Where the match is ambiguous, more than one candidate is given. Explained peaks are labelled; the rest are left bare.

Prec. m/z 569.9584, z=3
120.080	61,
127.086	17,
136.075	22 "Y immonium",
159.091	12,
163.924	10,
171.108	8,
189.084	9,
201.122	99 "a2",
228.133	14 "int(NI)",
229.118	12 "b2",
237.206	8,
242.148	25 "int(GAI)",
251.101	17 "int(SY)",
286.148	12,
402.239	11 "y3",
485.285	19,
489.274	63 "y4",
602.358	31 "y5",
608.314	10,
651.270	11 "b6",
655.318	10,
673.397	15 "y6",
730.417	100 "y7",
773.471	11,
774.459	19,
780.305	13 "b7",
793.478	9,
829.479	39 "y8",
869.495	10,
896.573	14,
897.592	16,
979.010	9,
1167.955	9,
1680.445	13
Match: DIGSYDEVVGAISNIR
Confidence: 99%
Mods: none; Calculated monoisotopic mass: 1706.8475 Da; Bonds covered: 9 of 15; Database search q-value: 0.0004; Protein: Methyltransferase domain-containing protein (metl-13, Q17539); Residues: 637-652; Protein's organism: Caenorhabditis elegans

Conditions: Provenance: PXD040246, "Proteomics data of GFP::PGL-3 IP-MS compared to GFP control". The specimen is from Caenorhabditis elegans. Conditions of this sample: material: embryos; treatment: heat stress (26 °C); extract: GFP-Trap immunoprecipitation. Digestion of the proteins employed trypsin. Acquisition details: instrument Orbitrap Exploris 480, fragmentation HCD.